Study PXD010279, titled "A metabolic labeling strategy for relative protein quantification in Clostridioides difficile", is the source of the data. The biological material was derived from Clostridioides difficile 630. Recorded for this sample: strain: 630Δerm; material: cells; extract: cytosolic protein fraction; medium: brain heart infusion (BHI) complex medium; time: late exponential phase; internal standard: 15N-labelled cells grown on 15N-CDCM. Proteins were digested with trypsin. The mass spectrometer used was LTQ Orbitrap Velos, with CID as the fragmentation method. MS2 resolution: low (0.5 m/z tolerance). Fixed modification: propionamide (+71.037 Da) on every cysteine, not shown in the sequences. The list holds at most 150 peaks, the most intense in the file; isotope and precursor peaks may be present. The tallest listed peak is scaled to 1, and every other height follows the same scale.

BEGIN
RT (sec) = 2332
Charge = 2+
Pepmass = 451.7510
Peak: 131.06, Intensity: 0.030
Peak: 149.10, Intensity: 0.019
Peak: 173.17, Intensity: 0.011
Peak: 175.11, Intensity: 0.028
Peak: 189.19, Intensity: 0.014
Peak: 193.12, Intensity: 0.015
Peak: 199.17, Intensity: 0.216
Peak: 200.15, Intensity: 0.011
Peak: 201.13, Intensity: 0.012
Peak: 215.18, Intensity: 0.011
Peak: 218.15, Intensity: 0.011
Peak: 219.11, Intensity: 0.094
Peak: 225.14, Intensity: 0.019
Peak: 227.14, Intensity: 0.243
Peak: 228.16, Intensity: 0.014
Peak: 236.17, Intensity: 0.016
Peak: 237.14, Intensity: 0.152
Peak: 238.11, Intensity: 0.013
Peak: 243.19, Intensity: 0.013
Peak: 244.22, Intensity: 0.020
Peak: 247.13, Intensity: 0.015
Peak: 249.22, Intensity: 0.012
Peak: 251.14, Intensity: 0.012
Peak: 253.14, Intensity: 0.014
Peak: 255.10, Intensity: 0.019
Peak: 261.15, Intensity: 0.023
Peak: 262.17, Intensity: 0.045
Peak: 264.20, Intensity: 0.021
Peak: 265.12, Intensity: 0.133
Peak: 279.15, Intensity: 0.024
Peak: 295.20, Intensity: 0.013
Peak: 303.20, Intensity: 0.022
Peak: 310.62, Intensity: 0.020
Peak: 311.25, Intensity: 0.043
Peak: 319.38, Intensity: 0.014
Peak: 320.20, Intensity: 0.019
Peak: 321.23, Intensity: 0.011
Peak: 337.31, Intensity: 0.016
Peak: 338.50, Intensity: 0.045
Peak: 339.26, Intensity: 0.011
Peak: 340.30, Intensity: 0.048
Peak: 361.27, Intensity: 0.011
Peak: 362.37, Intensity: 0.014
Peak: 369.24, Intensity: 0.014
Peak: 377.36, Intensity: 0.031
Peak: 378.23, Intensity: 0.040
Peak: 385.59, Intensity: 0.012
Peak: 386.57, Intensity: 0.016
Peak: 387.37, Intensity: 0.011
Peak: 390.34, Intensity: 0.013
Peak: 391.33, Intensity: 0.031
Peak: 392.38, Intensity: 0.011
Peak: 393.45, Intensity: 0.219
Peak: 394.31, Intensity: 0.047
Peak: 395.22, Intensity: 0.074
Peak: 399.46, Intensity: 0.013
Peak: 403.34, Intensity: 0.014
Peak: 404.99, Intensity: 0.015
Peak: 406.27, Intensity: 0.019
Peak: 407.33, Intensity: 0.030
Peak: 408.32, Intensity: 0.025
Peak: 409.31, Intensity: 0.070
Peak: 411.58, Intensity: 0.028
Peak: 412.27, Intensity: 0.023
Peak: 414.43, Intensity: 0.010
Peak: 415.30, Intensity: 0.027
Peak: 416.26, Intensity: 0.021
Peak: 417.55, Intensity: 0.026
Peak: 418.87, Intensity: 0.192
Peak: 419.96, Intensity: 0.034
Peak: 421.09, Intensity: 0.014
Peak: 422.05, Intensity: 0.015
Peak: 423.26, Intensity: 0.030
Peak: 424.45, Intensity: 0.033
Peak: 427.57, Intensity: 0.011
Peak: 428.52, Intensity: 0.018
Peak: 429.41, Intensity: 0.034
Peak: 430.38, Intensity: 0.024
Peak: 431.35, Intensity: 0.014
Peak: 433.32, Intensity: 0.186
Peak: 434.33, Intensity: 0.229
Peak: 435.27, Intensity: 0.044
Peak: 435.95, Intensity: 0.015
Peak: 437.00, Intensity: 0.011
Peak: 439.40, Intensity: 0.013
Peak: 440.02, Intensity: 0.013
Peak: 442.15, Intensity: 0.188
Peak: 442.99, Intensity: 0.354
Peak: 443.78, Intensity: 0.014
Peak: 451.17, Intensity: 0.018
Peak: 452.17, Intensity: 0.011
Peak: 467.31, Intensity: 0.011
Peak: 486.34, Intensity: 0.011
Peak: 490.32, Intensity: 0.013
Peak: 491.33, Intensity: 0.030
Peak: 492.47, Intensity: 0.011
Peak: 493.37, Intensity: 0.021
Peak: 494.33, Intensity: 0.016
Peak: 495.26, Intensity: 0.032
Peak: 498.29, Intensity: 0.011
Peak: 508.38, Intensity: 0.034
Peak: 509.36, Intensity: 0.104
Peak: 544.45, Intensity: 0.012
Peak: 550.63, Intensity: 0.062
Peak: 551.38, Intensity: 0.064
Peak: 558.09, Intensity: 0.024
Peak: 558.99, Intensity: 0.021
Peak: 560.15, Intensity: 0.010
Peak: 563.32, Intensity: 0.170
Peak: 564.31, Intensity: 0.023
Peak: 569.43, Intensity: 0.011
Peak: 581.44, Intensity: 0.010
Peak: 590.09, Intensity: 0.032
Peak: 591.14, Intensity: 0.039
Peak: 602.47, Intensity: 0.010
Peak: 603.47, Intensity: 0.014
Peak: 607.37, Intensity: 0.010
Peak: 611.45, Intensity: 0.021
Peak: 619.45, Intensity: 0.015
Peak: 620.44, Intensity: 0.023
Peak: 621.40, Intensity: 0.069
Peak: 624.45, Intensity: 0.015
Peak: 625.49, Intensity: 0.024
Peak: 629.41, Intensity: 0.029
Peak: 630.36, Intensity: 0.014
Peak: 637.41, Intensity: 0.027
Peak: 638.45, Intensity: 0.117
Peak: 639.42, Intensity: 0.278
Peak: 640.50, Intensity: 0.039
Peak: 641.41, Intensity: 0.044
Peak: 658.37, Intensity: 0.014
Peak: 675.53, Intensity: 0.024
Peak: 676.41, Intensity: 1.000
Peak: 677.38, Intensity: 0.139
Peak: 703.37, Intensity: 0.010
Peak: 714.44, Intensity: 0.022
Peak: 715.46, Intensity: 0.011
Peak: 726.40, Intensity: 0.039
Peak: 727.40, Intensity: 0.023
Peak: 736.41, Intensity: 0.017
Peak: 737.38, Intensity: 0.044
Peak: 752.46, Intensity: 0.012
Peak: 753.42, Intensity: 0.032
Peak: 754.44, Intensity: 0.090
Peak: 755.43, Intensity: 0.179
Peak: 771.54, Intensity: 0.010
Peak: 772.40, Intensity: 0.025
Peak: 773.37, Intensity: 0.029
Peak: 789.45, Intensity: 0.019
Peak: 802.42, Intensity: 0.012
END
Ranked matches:
  LILDGESR - 0.99
Error: +0.6 ppm
Share of listed intensity explained: 33%
Bonds covered: 5 of 7
Identified fragments: 175.11 = y1+ | 199.17 = a2+ | 227.14 = b2+ | 262.17 = y2+ | 340.30 = b3+ | 391.33 = y3+ | 392.38 = y3+ iso1 | 442.99 = precursor-H2O++ | 563.32 = y5+ | 564.31 = y5+ iso1 | 641.41 = b6+ | 676.41 = y6+ | 677.38 = y6+ iso1 | 772.40 = y7-NH3+